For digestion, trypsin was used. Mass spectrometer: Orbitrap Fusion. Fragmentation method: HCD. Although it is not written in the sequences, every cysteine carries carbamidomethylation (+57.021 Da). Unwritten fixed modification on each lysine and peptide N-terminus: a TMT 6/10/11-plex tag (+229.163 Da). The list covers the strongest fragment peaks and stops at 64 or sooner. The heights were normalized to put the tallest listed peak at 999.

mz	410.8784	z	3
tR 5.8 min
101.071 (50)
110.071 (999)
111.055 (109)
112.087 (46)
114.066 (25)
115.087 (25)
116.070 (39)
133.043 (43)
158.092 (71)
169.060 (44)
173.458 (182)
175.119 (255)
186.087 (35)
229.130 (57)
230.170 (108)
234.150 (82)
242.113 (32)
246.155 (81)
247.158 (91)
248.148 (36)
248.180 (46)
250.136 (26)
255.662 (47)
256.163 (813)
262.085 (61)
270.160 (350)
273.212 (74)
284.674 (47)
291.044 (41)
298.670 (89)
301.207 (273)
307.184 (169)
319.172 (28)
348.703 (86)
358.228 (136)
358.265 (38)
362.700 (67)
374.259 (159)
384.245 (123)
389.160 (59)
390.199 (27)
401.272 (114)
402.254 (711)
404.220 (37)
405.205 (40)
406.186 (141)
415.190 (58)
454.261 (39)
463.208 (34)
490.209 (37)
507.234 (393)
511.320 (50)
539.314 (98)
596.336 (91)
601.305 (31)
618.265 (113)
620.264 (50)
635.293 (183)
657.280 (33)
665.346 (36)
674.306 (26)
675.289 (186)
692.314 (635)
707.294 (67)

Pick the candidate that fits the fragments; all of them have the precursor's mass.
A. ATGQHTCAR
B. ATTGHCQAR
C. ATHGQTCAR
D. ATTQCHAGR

ATHGQTCAR, option C.

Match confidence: 0.99
Interpreted peaks: 101.07 (Q immonium) | 110.07 (H immonium) | 112.09 (R-NH3 immonium) | 133.04 (C(cam) immonium) | 158.09 (y1-NH3) | 175.12 (y1) | 186.09 (int(GQ)) | 229.13 (y2-NH3) | 230.17 (tag ion) | 246.16 (y2) | 262.09 (int(TC)) | 270.16 (b3^2) | 273.21 (a1) | 298.67 (b4^2) | 301.21 (b1) | 362.70 (b5^2) | 374.26 (a2) | 384.25 (b2-H2O) | 389.16 (y3-NH3) | 402.25 (b2) | 404.22 (b6-H2O^2) | 405.21 (parent-NH3^3) | 406.19 (y3) | 415.19 (y7^2) | 490.21 (y4-NH3) | 507.23 (y4) | 511.32 (a3) | 539.31 (b3) | 596.34 (b4) | 618.27 (y5-NH3) | 635.29 (y5) | 674.31 (y6-H2O) | 675.29 (y6-NH3) | 692.31 (y6)